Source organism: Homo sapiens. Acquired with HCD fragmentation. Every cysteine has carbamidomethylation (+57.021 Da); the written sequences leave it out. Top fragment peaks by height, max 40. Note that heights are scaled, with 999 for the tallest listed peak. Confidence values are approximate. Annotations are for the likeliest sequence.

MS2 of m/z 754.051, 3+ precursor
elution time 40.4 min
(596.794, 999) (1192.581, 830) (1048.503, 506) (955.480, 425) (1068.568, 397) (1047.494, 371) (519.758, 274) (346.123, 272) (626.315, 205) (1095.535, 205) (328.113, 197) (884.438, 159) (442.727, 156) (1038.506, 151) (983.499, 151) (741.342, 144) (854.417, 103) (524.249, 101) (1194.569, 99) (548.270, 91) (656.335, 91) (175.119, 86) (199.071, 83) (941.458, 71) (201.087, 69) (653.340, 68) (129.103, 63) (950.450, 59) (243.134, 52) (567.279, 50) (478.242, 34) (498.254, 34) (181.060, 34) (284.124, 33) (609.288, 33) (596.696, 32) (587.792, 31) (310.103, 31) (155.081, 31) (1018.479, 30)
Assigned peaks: y1 +R 175.119, y3 +WH 498.254, y4 +Q 626.315, y5 +D 741.342, y6 +L 854.417, y7 +S 941.458, y8 +P 1038.506, y8(2+) 519.758, y9 +G 1095.535, y9(2+) 548.270, y10 +P 1192.581, y10(2+) 596.794, y11(2+) +L 653.340, b6 656.335, b8 +VE 884.438, b8(2+) 442.727, b9 +A 955.480, b9(2+) 478.242, b10 +L 1068.568, y4-NH3 609.288, y10-H2O(2+) 587.792, int. PG 155.081, int. AE 201.087, int. PGPSLD 567.279
Candidates:
#1 KAEAQQVEALPGPSLDQWHR (prob. 99%)
Modifications: none
Monoisotopic mass: 2259.1396 Da
Share of listed intensity explained: 69%
Bond coverage: 12 of 19
Organism: Homo sapiens